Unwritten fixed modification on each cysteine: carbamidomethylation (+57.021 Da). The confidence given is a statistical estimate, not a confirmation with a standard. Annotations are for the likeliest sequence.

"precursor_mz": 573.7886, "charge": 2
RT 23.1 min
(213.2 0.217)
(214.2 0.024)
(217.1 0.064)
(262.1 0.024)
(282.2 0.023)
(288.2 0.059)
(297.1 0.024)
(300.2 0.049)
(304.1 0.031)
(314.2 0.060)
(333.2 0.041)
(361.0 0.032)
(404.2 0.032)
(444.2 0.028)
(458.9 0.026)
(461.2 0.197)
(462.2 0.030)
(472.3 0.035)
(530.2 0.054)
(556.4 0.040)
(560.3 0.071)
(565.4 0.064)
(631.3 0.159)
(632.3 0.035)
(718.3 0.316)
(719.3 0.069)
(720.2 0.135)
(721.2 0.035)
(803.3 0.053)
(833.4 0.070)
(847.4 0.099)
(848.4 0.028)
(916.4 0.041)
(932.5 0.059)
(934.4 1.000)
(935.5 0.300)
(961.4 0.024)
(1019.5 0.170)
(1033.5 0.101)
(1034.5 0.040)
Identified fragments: 262.1 [y2 +SR]; 560.3 [y5 +GQL]; 720.2 [y6 +C]; 833.4 [y7 +L]; 961.4 [y8 +Q]; 314.2 [b3 +ANQ]; 297.1 [b3-NH3]; 721.2 [y6 13C]
Proposed peptides:
- ANQLCGQLSR 0.90
Formula: C45H79N17O16S | Calculated monoisotopic mass: 1145.5611 Da | Share of listed intensity explained: 11% | Bonds covered: 5 of 9 | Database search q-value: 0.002 | From protein: SkfA peptide export ATP-binding protein SkfE (skfE, O31427) | Protein positions: 126-135 | Observed mass: 1145.563 Da

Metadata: The sample is from Bacillus subtilis subsp. subtilis NCIB 3610 = ATCC 6051 = DSM 10. The sample: strain: NCIB 3610; material: pellicle biofilm cells; time: 32 h. The peptides result from digestion with trypsin. Frag. method: HCD. MS2 resolution: low (0.5 m/z tolerance).